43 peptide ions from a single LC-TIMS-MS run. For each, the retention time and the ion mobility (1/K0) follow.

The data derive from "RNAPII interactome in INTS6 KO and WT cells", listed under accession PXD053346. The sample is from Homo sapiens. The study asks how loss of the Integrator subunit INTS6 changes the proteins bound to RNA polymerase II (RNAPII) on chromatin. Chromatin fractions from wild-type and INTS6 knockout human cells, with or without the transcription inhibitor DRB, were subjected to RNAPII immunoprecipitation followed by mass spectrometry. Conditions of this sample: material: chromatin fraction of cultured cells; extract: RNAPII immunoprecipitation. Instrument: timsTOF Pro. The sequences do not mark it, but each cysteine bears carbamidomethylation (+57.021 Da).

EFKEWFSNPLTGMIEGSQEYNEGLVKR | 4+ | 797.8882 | 39.4 min | 0.928
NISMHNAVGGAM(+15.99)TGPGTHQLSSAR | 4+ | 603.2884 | 14.3 min | 0.856
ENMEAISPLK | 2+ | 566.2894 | 21.5 min | 0.856
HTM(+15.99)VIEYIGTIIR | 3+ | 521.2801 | 31.5 min | 0.816
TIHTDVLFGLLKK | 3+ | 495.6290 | 31.1 min | 0.784
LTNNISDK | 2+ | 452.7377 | 11.3 min | 0.808
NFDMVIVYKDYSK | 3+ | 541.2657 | 28.7 min | 0.830
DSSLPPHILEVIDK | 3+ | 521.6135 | 31.9 min | 0.737
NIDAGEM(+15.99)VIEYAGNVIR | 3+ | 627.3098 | 35.7 min | 0.875
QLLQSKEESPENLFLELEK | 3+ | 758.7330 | 35.4 min | 0.920
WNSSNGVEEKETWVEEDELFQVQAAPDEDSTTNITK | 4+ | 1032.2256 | 32.9 min | 0.971
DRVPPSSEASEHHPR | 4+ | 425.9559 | 5.6 min | 0.719
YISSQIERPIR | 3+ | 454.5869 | 15.4 min | 0.793
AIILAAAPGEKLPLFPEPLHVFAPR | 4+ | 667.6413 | 41.3 min | 0.988
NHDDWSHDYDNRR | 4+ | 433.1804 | 9.2 min | 0.735
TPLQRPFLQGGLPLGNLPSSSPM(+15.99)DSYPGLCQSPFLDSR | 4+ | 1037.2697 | 41.1 min | 0.944
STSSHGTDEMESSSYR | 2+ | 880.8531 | 8.9 min | 1.017
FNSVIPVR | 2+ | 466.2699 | 22.4 min | 0.775
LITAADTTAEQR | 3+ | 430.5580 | 13.4 min | 0.754
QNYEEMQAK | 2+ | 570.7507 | 10.0 min | 0.854
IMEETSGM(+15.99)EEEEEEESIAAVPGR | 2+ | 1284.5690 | 23.9 min | 1.247
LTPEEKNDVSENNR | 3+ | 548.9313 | 7.8 min | 0.757
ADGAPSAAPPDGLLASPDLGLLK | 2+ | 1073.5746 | 38.8 min | 1.204
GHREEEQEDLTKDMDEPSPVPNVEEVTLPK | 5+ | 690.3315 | 26.5 min | 0.957
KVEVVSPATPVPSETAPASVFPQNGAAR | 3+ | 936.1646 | 26.3 min | 0.986
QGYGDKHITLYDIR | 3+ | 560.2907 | 20.0 min | 0.849
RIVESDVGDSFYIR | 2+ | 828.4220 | 23.9 min | 1.054
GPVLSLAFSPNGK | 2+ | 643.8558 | 30.5 min | 0.909
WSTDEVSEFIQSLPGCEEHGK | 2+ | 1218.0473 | 38.5 min | 1.236
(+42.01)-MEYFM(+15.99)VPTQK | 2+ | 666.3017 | 36.5 min | 0.929
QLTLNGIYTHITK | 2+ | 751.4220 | 27.4 min | 1.038
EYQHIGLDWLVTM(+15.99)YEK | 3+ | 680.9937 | 36.7 min | 0.910
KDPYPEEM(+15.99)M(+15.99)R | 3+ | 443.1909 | 7.9 min | 0.699
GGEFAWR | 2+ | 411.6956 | 20.2 min | 0.711
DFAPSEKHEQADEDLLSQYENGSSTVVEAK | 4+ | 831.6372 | 26.5 min | 0.917
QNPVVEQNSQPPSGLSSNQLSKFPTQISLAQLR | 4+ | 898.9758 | 33.8 min | 1.079
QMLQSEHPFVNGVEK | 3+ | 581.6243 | 18.6 min | 0.910
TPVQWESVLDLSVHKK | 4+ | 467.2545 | 30.1 min | 0.720
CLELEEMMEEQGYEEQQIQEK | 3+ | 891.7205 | 34.0 min | 1.014
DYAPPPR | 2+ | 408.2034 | 9.7 min | 0.720
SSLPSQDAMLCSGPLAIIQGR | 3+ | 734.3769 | 39.7 min | 0.958
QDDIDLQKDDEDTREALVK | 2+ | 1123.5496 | 18.3 min | 1.193
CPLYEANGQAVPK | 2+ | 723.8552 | 17.0 min | 0.973